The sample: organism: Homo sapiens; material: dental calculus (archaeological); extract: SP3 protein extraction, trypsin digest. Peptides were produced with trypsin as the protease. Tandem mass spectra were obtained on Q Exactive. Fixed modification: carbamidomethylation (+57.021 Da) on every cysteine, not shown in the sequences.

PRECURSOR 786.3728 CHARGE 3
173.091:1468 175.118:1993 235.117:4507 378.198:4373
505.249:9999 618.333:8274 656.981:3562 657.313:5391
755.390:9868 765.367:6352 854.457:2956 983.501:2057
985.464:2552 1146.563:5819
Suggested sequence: ATTDPHSGPM(ox)SIYEVHIGSWR, 0.90
PTMs: oxidation on M10
Share of listed intensity explained: 74%
Bond coverage: 8 of 20
Observed mass: 2356.097 Da
Fragment matches: b2 173.09 | y1 175.12 | internal PH 235.12 | y6(2+) 378.20 | y4 505.25 | y5 618.33 | y6 755.39 | y7 854.46 | y8 983.50 | y9 1146.56